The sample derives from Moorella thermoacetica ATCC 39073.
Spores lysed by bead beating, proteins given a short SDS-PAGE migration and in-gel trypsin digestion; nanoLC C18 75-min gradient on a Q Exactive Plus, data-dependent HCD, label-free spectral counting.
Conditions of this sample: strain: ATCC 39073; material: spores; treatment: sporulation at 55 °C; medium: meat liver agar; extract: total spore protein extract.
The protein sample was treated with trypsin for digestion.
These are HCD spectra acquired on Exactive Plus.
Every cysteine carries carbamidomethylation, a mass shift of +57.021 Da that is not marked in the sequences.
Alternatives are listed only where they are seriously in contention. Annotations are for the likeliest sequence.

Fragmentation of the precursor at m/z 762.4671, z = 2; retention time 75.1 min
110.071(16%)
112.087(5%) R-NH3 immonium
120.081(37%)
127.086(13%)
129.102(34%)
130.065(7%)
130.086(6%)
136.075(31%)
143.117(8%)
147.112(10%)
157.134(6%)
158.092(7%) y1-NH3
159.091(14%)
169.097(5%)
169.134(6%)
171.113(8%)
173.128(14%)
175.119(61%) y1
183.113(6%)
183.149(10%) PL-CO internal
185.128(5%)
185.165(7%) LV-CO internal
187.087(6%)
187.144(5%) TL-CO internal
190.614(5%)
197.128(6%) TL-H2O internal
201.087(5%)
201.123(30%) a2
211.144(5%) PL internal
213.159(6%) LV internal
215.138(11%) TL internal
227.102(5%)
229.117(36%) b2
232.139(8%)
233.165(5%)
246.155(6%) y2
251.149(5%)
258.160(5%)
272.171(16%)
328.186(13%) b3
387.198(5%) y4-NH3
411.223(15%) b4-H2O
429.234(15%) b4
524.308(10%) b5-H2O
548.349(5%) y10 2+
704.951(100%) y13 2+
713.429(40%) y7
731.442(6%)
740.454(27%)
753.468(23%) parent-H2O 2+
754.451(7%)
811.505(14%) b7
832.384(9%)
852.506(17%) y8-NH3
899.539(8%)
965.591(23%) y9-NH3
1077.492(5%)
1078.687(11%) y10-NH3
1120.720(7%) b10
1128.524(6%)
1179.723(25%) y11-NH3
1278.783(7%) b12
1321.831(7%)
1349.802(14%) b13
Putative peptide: DLVTLLRPLVGTAR
Estimated confidence: very high
PTMs: none
Molecular formula: C68H122N20O19
Bonds covered: 8 of 13
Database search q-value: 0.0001
Measured neutral mass: 1522.920 Da